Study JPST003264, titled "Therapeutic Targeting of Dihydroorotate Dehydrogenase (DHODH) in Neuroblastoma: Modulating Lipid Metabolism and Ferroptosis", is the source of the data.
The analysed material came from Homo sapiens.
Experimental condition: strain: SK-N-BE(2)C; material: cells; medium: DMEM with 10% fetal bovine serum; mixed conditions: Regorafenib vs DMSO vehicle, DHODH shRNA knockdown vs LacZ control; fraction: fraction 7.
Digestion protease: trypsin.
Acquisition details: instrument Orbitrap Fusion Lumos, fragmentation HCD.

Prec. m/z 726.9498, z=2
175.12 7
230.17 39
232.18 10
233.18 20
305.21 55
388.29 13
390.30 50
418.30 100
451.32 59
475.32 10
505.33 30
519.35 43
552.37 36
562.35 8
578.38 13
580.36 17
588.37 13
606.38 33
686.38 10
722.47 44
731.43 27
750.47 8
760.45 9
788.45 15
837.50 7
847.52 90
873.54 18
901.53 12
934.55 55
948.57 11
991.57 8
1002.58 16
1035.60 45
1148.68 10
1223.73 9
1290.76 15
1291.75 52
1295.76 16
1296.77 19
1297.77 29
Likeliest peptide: (+304.21)-ITPDGITK(+304.21)
Estimated confidence: 99%
Calculated mass: 1451.8845 Da
Error: +0.4 ppm
Matched intensity: 55%
Bonds covered: 7 of 7
Source protein: Ubiquitin carboxyl-terminal hydrolase 10 (USP10, Q14694)
Protein positions: 99-106
Species: Homo sapiens
Order taken from the database: none
Fragment annotation: {"418.30": "b1", "451.32": "y1", "305.21": "whole tag", "934.55": "y6", "390.30": "a1", "1035.60": "y7", "722.47": "y4", "519.35": "b2", "552.37": "y2", "731.43": "b4", "873.54": "a6", "1002.58": "b7", "788.45": "b5", "901.53": "b6", "760.45": "a5", "837.50": "y5"}